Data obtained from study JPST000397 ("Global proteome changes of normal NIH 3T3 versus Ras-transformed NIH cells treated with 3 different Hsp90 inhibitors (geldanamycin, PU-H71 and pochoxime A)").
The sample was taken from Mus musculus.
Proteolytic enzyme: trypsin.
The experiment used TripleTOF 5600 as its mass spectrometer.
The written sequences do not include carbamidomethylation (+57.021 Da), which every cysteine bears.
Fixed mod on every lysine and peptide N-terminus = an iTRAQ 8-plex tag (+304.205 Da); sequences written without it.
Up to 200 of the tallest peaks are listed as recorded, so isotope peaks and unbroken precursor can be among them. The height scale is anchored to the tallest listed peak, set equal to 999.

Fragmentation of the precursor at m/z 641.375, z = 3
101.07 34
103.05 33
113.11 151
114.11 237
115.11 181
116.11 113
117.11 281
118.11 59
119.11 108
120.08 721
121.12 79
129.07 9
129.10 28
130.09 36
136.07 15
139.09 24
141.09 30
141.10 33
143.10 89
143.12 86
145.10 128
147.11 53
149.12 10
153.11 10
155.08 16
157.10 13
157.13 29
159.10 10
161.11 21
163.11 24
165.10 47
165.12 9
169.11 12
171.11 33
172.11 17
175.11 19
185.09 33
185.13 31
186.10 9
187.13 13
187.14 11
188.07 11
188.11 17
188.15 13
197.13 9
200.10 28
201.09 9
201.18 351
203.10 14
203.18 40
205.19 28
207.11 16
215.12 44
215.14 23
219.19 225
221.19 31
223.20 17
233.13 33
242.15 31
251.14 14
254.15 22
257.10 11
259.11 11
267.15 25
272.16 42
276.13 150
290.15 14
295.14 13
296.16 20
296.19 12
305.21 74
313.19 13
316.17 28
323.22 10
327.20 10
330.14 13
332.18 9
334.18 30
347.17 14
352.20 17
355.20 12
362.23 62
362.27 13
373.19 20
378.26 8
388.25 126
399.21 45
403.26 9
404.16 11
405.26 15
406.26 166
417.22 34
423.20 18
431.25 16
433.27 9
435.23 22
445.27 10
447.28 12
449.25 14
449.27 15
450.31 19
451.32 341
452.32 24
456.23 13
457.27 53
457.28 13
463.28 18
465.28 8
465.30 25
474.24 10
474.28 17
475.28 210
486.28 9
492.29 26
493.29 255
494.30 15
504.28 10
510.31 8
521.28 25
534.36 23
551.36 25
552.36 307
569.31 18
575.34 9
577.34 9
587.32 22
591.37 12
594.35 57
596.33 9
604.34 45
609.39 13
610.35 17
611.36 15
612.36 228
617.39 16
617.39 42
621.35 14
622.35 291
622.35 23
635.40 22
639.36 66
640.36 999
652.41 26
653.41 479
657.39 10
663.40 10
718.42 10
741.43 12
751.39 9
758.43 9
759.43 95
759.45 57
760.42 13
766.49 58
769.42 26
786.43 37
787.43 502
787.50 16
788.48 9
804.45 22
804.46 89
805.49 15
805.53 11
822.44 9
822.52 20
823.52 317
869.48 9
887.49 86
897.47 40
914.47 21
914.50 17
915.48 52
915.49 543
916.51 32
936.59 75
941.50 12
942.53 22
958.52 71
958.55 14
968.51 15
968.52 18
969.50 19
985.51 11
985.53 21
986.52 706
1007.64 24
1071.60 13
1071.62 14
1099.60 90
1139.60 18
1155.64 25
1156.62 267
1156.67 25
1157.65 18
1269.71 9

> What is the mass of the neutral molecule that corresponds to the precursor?
1921.103 Da, calculated as (m/z − 1.00728) × 3.

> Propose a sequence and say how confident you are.
TSFFQALGITTK
Match probability: 99%

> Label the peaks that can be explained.
y1 +K = 451.32, y2 +T = 552.36, y3 +T = 653.41, y4 +I = 766.49, y5 +G = 823.52, y6 +L = 936.59, y7 +A = 1007.64, b1 +T = 406.26, b2 +S = 493.29, b4 +FF = 787.43, b5 +Q = 915.49, b6 +A = 986.52, b7 +L = 1099.60, b8 +G = 1156.62, b9 +I = 1269.71, y2-H2O = 534.36, y3-H2O = 635.40, y5-H2O++ = 403.26, b2-H2O = 475.28, b3-H2O = 622.35, b4-H2O = 769.42, b5-H2O = 897.47, b6-H2O = 968.52, b6-NH3 = 969.50, b8-NH3 = 1139.60, a1 = 378.26, a2 = 465.30, a3 = 612.36, a4 = 759.43, a5 = 887.49, a6 = 958.52, internal LG-CO = 143.12, internal AL-CO = 157.13, internal LG = 171.11, internal QA-CO = 172.11, internal TT-CO = 175.11, internal TT-H2O = 185.09, internal AL = 185.13, internal IT-CO = 187.14, internal IT-H2O = 197.13, internal QA = 200.10, internal TT = 203.10, internal IT = 215.14, internal ALG = 242.15, internal GIT-H2O = 254.15, internal FF-CO = 267.15, internal GIT = 272.16, internal FQ = 276.13, internal FF = 295.14, internal QAL = 313.19, internal FQA = 347.17, internal FFQ = 423.20, immonium Q = 101.07, cleaved tag = 305.21, tag reporter = 113.11, tag reporter = 114.11, tag reporter = 115.11, tag reporter = 116.11, tag reporter = 117.11, tag reporter = 118.11, tag reporter = 119.11, tag reporter = 121.12, y1 13C = 452.32, b2 13C = 494.30

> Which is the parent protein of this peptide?
Large ribosomal subunit protein uL10 (Rplp0, P14869), residues 135 to 146.

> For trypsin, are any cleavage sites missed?
No missed sites.

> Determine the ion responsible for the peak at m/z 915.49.
The ion b5 gives the peak at m/z 915.49; it corresponds to the first 5 residues (TSFFQ), charge 1+.

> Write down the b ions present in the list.
b1, b2, b4, b5, b6, b7, b8 and b9.